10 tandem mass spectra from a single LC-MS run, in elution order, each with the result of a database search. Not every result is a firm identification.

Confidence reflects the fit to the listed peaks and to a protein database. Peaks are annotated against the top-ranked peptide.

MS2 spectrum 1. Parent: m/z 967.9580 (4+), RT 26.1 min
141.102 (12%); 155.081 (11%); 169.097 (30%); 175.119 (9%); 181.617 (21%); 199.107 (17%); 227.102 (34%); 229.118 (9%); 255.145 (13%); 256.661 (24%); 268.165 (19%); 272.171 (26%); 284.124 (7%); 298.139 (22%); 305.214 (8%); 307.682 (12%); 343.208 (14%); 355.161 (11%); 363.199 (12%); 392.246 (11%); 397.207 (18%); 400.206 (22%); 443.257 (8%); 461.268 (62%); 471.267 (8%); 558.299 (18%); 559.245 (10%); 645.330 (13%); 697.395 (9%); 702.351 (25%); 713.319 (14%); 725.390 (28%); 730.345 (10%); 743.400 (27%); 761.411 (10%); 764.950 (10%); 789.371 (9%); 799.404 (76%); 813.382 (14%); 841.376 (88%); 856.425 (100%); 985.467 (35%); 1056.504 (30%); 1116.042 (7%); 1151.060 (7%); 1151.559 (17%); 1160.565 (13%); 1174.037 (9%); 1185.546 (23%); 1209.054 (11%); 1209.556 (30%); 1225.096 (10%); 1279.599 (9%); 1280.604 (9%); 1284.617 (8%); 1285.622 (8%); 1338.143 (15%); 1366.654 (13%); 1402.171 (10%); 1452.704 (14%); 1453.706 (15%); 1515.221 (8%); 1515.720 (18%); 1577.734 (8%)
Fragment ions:
mz,ion
175.119,y1
272.171,y2
343.208,y3
471.267,y4
558.299,y5
645.330,y6
702.351,y7
799.404,y8
400.206,y8^2
856.425,y9
985.467,y10
1056.504,y11
1185.546,y12
1284.617,y13
1452.704,y15
1160.565,y23^2
392.246,b1
559.245,b2
713.319,b4
841.376,b5
1209.054,b21^2
255.145,y2-17
1151.559,y23-18^2
1280.604,y26-17^2
461.268,b2-98
743.400,b5-98
813.382,a5
141.102,internal-AP-28
155.081,internal-PG
169.097,internal-AP
199.107,internal-PE-28
227.102,internal-PE
229.118,internal-VE
268.165,internal-PAV
284.124,internal-GPE
298.139,internal-PEA
355.161,internal-QPE
397.207,internal-PAVE
305.214,whole tag
1209.556,b21^2 M+1
1285.622,y13 M+1
1453.706,y15 M+1
Ranking: {"[+304.2071]-SS[+79.9663]PGQPEAGPEGAQERPSQAAPAVEAEGPGSSQAPR": "near certain, 98%"}

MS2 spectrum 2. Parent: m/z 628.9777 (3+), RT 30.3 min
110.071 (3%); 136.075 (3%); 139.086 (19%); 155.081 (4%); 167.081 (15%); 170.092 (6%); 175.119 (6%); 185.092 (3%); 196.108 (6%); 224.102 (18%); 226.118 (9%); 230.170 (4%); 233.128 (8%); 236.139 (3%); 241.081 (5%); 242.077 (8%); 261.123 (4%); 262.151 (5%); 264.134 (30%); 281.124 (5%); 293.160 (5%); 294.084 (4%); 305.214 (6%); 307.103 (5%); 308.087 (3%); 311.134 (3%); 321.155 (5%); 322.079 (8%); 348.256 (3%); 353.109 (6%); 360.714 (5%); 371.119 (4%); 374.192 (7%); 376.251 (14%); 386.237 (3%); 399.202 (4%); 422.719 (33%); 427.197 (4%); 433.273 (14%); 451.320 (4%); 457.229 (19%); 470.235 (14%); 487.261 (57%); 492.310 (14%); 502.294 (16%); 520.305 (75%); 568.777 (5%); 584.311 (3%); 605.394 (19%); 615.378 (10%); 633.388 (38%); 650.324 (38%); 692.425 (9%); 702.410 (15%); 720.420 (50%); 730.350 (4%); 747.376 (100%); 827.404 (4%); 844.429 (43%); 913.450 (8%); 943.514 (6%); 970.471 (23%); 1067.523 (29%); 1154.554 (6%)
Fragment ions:
mz,ion
175.119,y1
262.151,y2
487.261,y4
650.324,y5
747.376,y6
374.192,y6^2
844.429,y7
422.719,y7^2
376.251,b1
433.273,b2
520.305,b3
633.388,b4
720.420,b5
470.235,y4-17
730.350,y6-17
827.404,y7-17
913.450,y8-98
457.229,y8-98^2
970.471,y9-98
1067.523,y10-98
1154.554,y11-98
502.294,b3-18
615.378,b4-18
702.410,b5-18
943.514,b8-98
348.256,a1
492.310,a3
605.394,a4
692.425,a5
155.081,internal-PG
167.081,internal-SP-18
185.092,internal-SP
226.118,internal-PQ
233.128,internal-PY-28
261.123,internal-PY
322.079,internal-PGS[+79.9663]
136.075,immonium Y
305.214,whole tag
Ranking: {"[+304.2071]-AGSISPGS[+79.9663]PPYPQSR": "near certain, 99%"}

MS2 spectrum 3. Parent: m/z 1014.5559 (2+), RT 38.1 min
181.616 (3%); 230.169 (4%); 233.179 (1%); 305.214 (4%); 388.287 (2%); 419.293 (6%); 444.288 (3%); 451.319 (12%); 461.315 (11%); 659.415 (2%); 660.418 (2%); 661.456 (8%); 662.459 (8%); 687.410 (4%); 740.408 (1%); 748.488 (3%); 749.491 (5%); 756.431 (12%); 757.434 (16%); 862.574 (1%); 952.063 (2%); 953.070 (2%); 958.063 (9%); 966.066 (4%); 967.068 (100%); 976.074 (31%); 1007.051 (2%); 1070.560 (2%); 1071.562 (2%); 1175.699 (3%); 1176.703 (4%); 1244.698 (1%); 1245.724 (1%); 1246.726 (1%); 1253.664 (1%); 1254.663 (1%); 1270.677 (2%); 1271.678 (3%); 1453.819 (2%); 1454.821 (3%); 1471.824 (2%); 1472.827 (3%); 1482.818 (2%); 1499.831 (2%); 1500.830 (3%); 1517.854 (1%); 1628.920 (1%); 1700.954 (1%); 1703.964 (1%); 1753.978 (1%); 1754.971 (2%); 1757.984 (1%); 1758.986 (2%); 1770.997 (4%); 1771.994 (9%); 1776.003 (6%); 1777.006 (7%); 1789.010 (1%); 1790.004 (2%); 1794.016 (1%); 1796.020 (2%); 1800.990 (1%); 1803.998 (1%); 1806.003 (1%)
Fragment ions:
mz,ion
451.319,y1
661.456,y3
748.488,y4
1254.663,y8
461.315,b1
687.410,b3
756.431,b4-18
740.408,b11-98^2
659.415,a3
305.214,whole tag
Ranking: {"[+304.2071]-RPESPS[+79.9663]EISPIK[+304.2071]": "toss-up, 60%", "[+304.2071]-RPES[+79.9663]PSEISPIK[+304.2071]": "long shot, 30%", "[+304.2071]-RPESPSEIS[+79.9663]PIK[+304.2071]": "long shot, 10%"}
The site of the modification is ambiguous.

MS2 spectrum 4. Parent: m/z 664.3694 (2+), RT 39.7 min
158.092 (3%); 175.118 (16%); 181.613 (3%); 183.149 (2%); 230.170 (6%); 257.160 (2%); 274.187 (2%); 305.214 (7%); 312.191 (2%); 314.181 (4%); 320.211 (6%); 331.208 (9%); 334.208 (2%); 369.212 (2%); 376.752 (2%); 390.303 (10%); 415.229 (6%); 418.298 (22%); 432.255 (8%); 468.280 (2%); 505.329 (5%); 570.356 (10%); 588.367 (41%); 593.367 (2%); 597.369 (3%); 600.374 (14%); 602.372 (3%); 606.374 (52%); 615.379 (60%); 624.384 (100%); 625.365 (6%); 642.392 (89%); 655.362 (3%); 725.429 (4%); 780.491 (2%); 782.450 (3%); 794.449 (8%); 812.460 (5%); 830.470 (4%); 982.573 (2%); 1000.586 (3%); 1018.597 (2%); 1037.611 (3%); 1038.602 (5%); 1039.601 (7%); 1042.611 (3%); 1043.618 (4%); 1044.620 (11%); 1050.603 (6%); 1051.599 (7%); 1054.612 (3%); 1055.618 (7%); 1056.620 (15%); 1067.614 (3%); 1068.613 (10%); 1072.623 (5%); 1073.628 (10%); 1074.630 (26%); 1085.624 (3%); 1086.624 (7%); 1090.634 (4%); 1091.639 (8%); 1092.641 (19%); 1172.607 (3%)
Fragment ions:
mz,ion
175.118,y1
274.187,y2
331.208,y3
432.255,y4
642.392,y6
418.298,b1
505.329,b2
158.092,y1-17
257.160,y2-17
314.181,y3-17
415.229,y4-17
624.384,y6-18
625.365,y6-17
725.429,y7-98
812.460,y8-98
588.367,b3-98
390.303,a1
615.379,prec-98^2
655.362,prec-18^2
312.191,internal-PLT
369.212,internal-PLTG
468.280,internal-PLTGV
305.214,whole tag
Ranking: {"[+304.2071]-IST[+79.9663]PLTGVR": "near certain, 99%"}

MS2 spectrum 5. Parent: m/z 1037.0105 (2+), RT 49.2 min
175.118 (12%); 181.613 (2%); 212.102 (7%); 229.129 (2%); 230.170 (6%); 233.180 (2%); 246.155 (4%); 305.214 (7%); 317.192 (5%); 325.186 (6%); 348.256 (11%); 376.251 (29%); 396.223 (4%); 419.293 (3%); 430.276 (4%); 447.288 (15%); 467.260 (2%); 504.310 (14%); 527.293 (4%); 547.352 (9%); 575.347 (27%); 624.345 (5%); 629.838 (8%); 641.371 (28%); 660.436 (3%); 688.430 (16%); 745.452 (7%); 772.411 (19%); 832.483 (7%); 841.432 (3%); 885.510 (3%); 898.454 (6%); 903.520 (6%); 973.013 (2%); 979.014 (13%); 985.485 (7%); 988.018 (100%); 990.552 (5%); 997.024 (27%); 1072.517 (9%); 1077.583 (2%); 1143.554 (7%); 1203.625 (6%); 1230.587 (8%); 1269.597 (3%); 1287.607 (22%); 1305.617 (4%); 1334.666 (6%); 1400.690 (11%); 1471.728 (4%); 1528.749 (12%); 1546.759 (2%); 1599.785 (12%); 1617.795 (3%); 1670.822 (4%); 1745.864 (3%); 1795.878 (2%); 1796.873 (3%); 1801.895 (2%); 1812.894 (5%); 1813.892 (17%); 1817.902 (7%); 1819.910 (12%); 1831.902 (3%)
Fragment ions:
mz,ion
175.118,y1
246.155,y2
317.192,y3
430.276,y4
641.371,y6
772.411,y7
376.251,b1
447.288,b2
504.310,b3
575.347,b4
688.430,b5
745.452,b6
832.483,b7
903.520,b8
990.552,b9
1077.583,b10
229.129,y2-17
527.293,y5-17
624.345,y6-17
841.432,y8-98
898.454,y9-98
985.485,y10-98
1072.517,y11-98
1143.554,y12-98
1230.587,y13-98
1287.607,y14-98
1400.690,y15-98
1471.728,y16-98
1528.749,y17-98
1599.785,y18-98
885.510,b8-18
1203.625,b12-98
1334.666,b13-98
348.256,a1
419.293,a2
547.352,a4
660.436,a5
988.018,prec-98^2
212.102,internal-PN
325.186,internal-PNL
396.223,internal-PNLA
467.260,internal-PNLAA
305.214,whole tag
Ranking: {"[+304.2071]-AAGALGSASSGS[+79.9663]MPNLAAR": "near certain, 99%"}

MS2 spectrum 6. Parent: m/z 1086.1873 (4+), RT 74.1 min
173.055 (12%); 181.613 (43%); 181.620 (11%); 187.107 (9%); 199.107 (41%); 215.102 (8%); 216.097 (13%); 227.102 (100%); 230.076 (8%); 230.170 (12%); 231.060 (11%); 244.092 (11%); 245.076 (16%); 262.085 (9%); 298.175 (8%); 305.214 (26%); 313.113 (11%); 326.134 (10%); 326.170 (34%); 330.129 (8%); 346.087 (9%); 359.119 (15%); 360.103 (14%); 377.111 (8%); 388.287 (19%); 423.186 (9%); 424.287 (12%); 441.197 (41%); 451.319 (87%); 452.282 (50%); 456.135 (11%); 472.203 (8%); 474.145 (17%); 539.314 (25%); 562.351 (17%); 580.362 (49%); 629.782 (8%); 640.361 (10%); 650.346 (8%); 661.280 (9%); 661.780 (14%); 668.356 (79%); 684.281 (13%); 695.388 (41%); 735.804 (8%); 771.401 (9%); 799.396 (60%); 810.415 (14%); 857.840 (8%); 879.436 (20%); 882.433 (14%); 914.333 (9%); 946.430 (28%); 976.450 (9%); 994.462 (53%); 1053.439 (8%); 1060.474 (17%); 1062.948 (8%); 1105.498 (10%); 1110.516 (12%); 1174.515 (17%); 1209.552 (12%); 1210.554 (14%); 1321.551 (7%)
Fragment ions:
mz,ion
451.319,y1
580.362,y2
695.388,y3
810.415,y4
452.282,b1
539.314,b2
668.356,b3
799.396,b4
946.430,b5
1060.474,b6
1174.515,b7
1321.551,b8
562.351,y2-18
879.436,y5-98
994.462,y6-98
1209.552,y8-98
650.346,b3-18
882.433,b5-64
1110.516,b7-64
424.287,a1
640.361,a3
771.401,a4
173.055,internal-GD
187.107,internal-DV-28
199.107,internal-PE-28
215.102,internal-DV
216.097,internal-SQ
227.102,internal-PE
230.076,internal-GGD
231.060,internal-DD
244.092,internal-QD
245.076,internal-DE
262.085,internal-M[+15.9949]N
326.170,internal-DLP
330.129,internal-DVD
346.087,internal-DDD
359.119,internal-GGDE
360.103,internal-DED
377.111,internal-M[+15.9949]GGD
441.197,internal-PEVD
305.214,whole tag
1210.554,y8-98 M+1
Ranking: {"[+304.2071]-FSEMM[+15.9949]NNM[+15.9949]GGDEDVDLPEVDGADDDSQDS[+79.9663]DDEK[+304.2071]": "very likely, 90%"}

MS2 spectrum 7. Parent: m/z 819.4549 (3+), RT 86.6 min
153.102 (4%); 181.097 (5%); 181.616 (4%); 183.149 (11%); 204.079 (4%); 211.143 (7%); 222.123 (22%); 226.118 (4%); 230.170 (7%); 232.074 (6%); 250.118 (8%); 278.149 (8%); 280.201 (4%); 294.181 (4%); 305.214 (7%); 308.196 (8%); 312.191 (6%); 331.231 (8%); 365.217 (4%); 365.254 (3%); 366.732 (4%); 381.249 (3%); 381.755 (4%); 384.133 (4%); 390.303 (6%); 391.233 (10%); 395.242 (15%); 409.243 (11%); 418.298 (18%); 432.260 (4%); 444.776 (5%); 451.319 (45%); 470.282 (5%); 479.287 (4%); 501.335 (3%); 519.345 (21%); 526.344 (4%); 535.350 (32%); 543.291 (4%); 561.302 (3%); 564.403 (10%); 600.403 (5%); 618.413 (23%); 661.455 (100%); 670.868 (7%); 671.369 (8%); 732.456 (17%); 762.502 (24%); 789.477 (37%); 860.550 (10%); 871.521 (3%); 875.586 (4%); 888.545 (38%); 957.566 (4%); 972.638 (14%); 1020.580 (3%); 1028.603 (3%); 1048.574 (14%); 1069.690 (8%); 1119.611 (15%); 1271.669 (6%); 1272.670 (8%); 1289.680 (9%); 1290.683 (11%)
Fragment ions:
mz,ion
451.319,y1
564.403,y2
661.455,y3
331.231,y3^2
762.502,y4
381.755,y4^2
875.586,y5
972.638,y6
1069.690,y7
535.350,y7^2
418.298,b1
519.345,b2
618.413,b3
732.456,b4
789.477,b5
888.545,b6
1048.574,b7
1119.611,b8
526.344,y7-18^2
501.335,b2-18
600.403,b3-18
871.521,b6-17
1289.680,b10-98
390.303,a1
860.550,a6
1020.580,a7
183.149,internal-PL-28
204.079,internal-C[+57.0215]A-28
211.143,internal-PL
232.074,internal-C[+57.0215]A
294.181,internal-PLT-18
308.196,internal-PPL
312.191,internal-PLT
409.243,internal-PPLT
305.214,whole tag
1290.683,b10-98 M+1
Ranking: {"[+304.2071]-LTVNGVC[+57.0215]AST[+79.9663]PPLTPIK[+304.2071]": "likely, 70%", "[+304.2071]-LTVNGVC[+57.0215]AS[+79.9663]TPPLTPIK[+304.2071]": "long shot, 25%"}
The site of the modification is ambiguous.

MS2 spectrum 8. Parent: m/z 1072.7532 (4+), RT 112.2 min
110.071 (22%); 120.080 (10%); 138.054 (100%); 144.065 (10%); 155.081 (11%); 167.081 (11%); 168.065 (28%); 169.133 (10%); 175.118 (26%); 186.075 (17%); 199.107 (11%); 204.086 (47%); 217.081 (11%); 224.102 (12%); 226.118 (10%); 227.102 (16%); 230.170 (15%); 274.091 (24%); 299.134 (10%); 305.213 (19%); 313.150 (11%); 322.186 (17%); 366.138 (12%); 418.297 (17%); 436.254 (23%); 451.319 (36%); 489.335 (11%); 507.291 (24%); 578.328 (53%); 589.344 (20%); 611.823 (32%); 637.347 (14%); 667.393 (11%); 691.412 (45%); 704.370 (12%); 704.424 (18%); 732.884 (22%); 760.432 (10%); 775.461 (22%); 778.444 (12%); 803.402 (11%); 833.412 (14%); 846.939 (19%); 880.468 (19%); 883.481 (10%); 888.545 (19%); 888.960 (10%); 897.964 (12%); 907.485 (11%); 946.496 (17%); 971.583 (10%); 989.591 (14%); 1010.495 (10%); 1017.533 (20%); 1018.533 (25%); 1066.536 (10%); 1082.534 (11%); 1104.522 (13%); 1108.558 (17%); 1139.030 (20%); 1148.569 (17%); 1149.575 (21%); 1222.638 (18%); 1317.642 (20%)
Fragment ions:
mz,ion
175.118,y1
322.186,y2
637.347,y5
436.254,b1
507.291,b2
578.328,b3
691.412,b4
778.444,b5
907.485,b6
1108.558,b8
1148.569,y10-64
760.432,b5-18
313.150,internal-PSQ
110.071,immonium H
120.080,immonium F
305.213,whole tag
1149.575,y10-64 M+1
Ranking: {"[+304.2071]-MAAISESNINLC[+57.0215]GSHC[+57.0215]GVSIGEDGPSQM[+15.9949]ALEDLAMFR": "likely, 65%", "[+304.2071]-MAAISESNINLC[+57.0215]GSHC[+57.0215]GVSIGEDGPSQMALEDLAM[+15.9949]FR": "long shot, 20%"}
The site of the modification is ambiguous.

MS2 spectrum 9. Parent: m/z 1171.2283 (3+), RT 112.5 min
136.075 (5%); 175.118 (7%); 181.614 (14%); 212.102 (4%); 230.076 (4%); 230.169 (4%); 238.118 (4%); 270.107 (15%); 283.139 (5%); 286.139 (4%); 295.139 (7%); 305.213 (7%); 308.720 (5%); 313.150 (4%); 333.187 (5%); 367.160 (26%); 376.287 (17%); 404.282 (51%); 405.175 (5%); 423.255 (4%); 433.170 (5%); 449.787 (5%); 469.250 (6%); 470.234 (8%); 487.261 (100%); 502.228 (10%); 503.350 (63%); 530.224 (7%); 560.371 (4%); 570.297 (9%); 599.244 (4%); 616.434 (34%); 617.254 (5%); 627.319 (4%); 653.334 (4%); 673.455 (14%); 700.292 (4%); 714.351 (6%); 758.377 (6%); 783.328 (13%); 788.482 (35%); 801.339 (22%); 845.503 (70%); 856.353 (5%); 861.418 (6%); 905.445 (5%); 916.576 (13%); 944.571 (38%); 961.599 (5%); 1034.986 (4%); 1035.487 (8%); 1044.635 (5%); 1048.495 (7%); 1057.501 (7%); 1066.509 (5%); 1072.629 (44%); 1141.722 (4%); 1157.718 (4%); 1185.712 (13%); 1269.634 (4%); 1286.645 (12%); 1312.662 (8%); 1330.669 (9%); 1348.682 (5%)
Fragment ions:
mz,ion
175.118,y1
333.187,y3
487.261,y5
856.353,y8
404.282,b1
503.350,b2
616.434,b3
673.455,b4
788.482,b5
845.503,b6
944.571,b7
1072.629,b8
1185.712,b9
469.250,y5-18
470.234,y5-17
570.297,y6-98
758.377,y8-98
905.445,y9-98
1330.669,y14-98
376.287,a1
916.576,a7
1044.635,a8
1157.718,a9
212.102,internal-PGG
230.076,internal-GDG
270.107,internal-PGD
286.139,internal-LGD
313.150,internal-PGGT
367.160,internal-PPGD
433.170,internal-PGDY
530.224,internal-PPGDY
617.254,internal-PPGDYS
136.075,immonium Y
305.213,whole tag
Ranking: {"[+304.2071]-VVLGDGVQLPPGDYSTT[+79.9663]PGGTLFSTT[+79.9663]PGGTR": "toss-up, 45%", "[+304.2071]-VVLGDGVQLPPGDY[+79.9663]STTPGGTLFSTT[+79.9663]PGGTR": "long shot, 15%", "[+304.2071]-VVLGDGVQLPPGDYS[+79.9663]TTPGGTLFSTT[+79.9663]PGGTR": "long shot, 15%", "[+304.2071]-VVLGDGVQLPPGDYST[+79.9663]TPGGTLFSTT[+79.9663]PGGTR": "long shot, 15%"}
The site of the modification is ambiguous.

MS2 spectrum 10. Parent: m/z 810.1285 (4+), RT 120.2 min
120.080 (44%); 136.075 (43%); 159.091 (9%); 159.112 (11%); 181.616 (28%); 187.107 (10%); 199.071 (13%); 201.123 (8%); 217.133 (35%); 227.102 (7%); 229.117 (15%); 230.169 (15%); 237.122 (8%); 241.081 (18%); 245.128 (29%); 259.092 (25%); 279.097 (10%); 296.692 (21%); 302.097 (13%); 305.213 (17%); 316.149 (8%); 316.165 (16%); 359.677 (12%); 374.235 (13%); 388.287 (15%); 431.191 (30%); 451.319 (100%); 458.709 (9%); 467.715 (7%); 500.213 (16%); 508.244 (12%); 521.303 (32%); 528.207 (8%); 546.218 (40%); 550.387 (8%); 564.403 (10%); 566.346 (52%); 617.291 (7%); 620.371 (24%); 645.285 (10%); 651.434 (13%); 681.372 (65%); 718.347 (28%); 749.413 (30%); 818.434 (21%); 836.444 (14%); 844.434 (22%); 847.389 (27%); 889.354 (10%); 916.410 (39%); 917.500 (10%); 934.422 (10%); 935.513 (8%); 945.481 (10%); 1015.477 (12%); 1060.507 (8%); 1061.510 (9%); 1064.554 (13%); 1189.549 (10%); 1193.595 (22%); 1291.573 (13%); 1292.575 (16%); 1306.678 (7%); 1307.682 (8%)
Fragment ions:
mz,ion
451.319,y1
566.346,y2
681.372,y3
844.434,y4
945.481,y5
1060.507,y6
1189.549,y7
718.347,b3
847.389,b4
934.422,b5
1291.573,b8
521.303,b2-98
620.371,b3-98
749.413,b4-98
836.444,b5-98
916.410,b5-18
935.513,b6-98
1015.477,b6-18
1064.554,b7-98
1193.595,b8-98
1306.678,b9-98
159.112,internal-SV-28
187.107,internal-SV
201.123,internal-VE-28
217.133,internal-PF-28
229.117,internal-VE
241.081,internal-EE-18
245.128,internal-PF
259.092,internal-EE
279.097,internal-YD
302.097,internal-ADD
316.149,internal-VES
316.165,internal-PFA
431.191,internal-PFAD
546.218,internal-PFADD
645.285,internal-PFADDV
120.080,immonium F
136.075,immonium Y
305.213,whole tag
1061.510,y6 M+1
1292.575,b8 M+1
1307.682,b9-98 M+1
Ranking: {"[+304.2071]-S[+79.9663]FVESVEEIPFADDVEDTYDDK[+304.2071]": "near certain, 99%"}

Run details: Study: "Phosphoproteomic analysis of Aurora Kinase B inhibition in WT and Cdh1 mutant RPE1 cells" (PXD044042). The sample is from Homo sapiens. The study asks how inhibition of Aurora kinase B with barasertib changes protein phosphorylation in wild-type and Cdh1 mutant RPE1 cells. Conditions were multiplexed with TMT16 labelling, and phosphopeptides were enriched and analysed; both runs hold the pooled labelled mix. Sample details: strain: RPE1; material: cells; tmt mix: wild type and Cdh1 mutant, barasertib and untreated. The protease used was trypsin. Note that the data were acquired on Orbitrap Eclipse with HCD fragmentation.